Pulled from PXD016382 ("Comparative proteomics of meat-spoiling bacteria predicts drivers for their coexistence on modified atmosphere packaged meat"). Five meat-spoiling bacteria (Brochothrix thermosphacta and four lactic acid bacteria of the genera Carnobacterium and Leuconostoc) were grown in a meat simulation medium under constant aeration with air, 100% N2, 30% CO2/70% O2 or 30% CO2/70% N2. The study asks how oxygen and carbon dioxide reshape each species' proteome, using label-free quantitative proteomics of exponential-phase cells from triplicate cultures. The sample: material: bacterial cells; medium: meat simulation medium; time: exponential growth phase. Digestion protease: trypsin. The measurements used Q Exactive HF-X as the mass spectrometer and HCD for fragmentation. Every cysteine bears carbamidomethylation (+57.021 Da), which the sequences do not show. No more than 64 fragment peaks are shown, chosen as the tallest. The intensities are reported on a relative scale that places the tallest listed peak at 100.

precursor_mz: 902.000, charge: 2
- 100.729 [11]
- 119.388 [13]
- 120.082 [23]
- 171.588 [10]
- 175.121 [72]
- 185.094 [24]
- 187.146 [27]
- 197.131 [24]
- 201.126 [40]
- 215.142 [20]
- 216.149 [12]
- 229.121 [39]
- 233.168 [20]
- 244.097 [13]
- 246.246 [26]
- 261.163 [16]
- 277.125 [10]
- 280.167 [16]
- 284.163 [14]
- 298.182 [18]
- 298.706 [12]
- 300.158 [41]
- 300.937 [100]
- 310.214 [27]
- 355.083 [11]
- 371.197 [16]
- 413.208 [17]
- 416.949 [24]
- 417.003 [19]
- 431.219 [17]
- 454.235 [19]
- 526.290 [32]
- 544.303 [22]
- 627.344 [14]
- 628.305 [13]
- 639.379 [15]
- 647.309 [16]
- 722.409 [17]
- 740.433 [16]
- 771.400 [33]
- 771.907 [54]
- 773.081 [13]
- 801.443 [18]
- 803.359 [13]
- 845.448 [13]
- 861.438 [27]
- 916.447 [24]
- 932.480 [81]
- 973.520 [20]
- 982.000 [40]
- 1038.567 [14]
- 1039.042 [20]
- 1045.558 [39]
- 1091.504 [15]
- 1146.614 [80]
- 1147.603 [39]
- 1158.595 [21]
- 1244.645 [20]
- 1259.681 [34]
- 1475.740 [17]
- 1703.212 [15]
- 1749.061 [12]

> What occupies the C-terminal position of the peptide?
It is arginine (R).

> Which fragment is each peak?
175.12: y1; 647.31: y5; 861.44: y7; 932.48: y8; 1045.56: y9; 1146.61: y10; 1259.68: y11; 1475.74: y13; 845.45: y15++; 215.14: b2; 544.30: b5; 197.13: b2-H2O; 310.21: b3-H2O; 526.29: b5-H2O; 639.38: b6-H2O; 740.43: b7-H2O; 187.15: a2; 431.22: int TLSE

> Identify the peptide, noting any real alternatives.
ITLSEITIATIDEIDR
Match probability: 99%

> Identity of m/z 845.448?
That's y15++ at m/z 845.448, in other words the last 15 residues (TLSEITIATIDEIDR), charge 2+.

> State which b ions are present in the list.
b2 and b5.

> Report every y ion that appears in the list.
y1, y5, y7, y8, y9, y10, y11, y13 and y15.

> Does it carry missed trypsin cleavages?
It has none.